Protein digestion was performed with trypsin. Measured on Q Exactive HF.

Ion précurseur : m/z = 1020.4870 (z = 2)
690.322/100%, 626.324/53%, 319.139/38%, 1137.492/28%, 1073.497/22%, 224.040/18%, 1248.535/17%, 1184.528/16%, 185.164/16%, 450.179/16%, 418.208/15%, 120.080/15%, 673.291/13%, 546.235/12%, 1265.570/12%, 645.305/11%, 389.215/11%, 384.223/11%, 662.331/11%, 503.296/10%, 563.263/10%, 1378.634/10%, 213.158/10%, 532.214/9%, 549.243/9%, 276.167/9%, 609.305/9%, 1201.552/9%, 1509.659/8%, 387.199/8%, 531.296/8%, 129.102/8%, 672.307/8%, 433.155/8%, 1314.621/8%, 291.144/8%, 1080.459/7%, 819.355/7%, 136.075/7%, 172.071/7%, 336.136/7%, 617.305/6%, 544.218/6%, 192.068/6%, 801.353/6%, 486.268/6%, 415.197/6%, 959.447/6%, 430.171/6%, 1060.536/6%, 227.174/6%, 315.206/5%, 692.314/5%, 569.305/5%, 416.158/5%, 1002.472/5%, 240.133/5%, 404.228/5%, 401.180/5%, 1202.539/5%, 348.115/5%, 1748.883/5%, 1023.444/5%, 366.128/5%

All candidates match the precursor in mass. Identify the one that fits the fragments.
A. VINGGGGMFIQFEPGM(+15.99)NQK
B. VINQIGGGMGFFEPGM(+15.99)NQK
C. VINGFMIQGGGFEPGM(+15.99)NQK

C fits best. b and y ions matched in the spectrum: 5 for A, 4 for B and 13 for C.

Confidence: 0.98
Marked peaks: 120.080: imm. F | 129.102: y(1)-H2O | 172.071: NG internal | 185.164: a(2) | 213.158: b(2) | 319.139: NGF internal | 336.136: GFM internal | 384.223: b(4) | 389.215: y(3) | 416.158: PGM(+15.99)N internal | 450.179: NGFM internal | 503.296: a(5) | 531.296: b(5) | 544.218: PGM(+15.99)NQ internal | 626.324: y(6)-CH4SO | 645.305: b(6)-NH3 | 662.331: b(6) | 673.291: y(6)-NH3 | 690.322: y(6) | 801.353: y(7)-H2O | 819.355: y(7) | 959.447: y(9)-CH4SO | 1023.444: y(9) | 1073.497: y(11)-CH4SO | 1080.459: y(10) | 1137.492: y(11) | 1201.552: y(12)-CH4SO | 1248.535: y(12)-NH3 | 1265.570: y(12) | 1378.634: y(13) | 1509.659: y(14)